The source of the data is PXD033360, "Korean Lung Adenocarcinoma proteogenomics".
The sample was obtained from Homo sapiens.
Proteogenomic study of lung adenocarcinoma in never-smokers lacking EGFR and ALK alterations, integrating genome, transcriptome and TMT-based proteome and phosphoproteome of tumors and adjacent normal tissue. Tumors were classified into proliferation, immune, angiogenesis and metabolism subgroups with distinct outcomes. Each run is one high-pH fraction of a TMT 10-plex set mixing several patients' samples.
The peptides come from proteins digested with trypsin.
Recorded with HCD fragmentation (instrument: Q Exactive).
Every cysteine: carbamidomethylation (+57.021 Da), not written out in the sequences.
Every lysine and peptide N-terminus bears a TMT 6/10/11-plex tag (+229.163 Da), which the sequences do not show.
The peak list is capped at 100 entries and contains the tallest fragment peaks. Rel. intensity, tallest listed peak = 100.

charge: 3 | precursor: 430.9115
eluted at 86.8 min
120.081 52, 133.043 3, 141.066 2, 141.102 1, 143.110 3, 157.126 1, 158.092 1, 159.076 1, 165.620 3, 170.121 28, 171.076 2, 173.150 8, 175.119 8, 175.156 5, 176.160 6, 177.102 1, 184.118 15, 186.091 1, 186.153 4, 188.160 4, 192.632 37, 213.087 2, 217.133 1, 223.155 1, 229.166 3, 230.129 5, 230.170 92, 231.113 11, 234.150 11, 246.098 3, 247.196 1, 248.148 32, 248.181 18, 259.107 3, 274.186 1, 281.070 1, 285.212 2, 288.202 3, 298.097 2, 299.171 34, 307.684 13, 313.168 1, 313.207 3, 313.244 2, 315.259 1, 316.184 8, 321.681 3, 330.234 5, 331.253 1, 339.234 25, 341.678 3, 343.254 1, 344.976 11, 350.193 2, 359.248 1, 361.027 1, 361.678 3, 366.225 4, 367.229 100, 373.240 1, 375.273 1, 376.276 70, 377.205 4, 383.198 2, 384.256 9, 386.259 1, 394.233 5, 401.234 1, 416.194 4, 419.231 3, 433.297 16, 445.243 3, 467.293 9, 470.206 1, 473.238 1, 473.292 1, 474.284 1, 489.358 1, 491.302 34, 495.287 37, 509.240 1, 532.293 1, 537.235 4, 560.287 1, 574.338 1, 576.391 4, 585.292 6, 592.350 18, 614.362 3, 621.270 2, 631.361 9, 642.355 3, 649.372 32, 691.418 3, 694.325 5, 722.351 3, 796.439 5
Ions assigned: y1 +K at 376.276 | y2 +D at 491.302 | y3 +T at 592.350 | y4 +G at 649.372 | y5 +F at 796.439 | b1 +H at 367.229 | b1++ at 184.118 | b2 +Q at 495.287 | b2++ at 248.148 | b3 +F at 642.355 | b3++ at 321.681 | b4++ +G at 350.193 | y1-NH3 at 359.248 | y2-H2O at 473.292 | y3-H2O at 574.338 | y4-H2O at 631.361 | y4-H2O++ at 316.184 | b3-NH3++ at 313.168 | b4-NH3++ at 341.678 | a1 at 339.234 | a2 at 467.293 | a3 at 614.362 | int(GT-H2O) at 141.066 | int(GT) at 159.076 | immonium F at 120.081 | tag ion at 230.170
Proposed sequence: HQFGTDK
Certainty: 99%
Alternatives: none found
PTMs: only the fixed ones
Chemical formula: C52[13C]8H93N13[15N]2O16
Theoretical neutral mass: 1289.7134 Da
Mass error: -0.5 ppm
Explained intensity: 61%
Bonds covered: 6 of 6
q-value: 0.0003
From protein: SR-related and CTD-associated factor 4 (SCAF4, O95104)
Residues: 75-81
Protein's organism: Homo sapiens